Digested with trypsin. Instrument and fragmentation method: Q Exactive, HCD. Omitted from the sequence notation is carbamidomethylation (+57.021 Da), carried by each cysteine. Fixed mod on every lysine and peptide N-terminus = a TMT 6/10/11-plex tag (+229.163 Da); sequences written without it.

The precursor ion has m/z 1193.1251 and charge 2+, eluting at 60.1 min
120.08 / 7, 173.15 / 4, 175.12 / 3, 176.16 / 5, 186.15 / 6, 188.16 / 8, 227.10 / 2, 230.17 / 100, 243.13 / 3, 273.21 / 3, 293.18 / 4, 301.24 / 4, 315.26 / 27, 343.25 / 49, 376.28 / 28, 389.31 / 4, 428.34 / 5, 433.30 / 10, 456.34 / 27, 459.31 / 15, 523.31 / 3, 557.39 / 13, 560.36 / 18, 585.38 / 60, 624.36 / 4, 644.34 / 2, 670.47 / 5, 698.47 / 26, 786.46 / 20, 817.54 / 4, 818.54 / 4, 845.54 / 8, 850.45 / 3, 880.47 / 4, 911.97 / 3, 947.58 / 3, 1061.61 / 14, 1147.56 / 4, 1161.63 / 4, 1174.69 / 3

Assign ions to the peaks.
  376.28 y1
  523.31 y2
  624.36 y3
  850.45 y5
  343.25 b1
  456.34 b2
  585.38 b3
  698.47 b4
  845.54 b5
  1061.61 b7
  1174.69 b8
  459.31 y2-CH4SO
  560.36 y3-CH4SO
  786.46 y5-CH4SO
  1147.56 y8-CH4SO
  315.26 a1
  428.34 a2
  557.39 a3
  670.47 a4
  817.54 a5
  227.10 internal PE
  243.13 internal LE
  120.08 immonium F
  230.17 whole tag

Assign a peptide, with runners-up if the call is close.
LLELFTDLSCNPETM[Oxidation]K, probability 0.99

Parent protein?
BRO1 domain-containing protein BROX (Brox, Q8K2Q7), residues 43 to 58.

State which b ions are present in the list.
b1, b2, b3, b4, b5, b7 and b8.

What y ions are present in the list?
y1, y2, y3 and y5.

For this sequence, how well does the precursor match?
The theoretical m/z is 1193.1259, which gives an error of -0.7 ppm.